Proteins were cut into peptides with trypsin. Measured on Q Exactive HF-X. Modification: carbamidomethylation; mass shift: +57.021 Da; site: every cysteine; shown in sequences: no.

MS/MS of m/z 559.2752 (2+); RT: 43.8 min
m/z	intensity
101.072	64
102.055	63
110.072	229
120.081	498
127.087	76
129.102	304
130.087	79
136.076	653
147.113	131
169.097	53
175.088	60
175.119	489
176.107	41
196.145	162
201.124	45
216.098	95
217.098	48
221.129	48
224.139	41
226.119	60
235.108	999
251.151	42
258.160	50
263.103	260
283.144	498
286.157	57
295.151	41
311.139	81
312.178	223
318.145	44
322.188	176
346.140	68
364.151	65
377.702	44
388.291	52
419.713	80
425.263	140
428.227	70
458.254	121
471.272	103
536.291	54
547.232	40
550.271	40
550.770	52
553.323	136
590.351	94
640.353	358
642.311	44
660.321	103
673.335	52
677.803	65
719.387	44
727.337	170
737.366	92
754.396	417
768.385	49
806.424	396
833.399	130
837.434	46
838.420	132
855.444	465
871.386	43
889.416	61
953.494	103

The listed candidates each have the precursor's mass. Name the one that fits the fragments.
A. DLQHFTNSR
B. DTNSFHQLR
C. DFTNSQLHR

C, which is DFTNSQLHR.

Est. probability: 99%
Matched peaks:
ion	m/z
a2	235.108
immonium F	120.081
y1	175.119
y7	855.444
y6	754.396
y5	640.353
b2	263.103
immonium H	110.072
y2	312.178
y3	425.263
y4	553.323
y7-NH3	838.420
internal-TN	216.098
y6-NH3	737.366
y7-NH3++	419.713
y7++	428.227
b3-H2O	346.140
b3	364.151
immonium Q	101.072
y4-NH3	536.291
precursor-H2O++ isotope	550.770
y7-H2O	837.434
y6++	377.702
internal-LH	251.151
y2-NH3	295.151
precursor-H2O++	550.271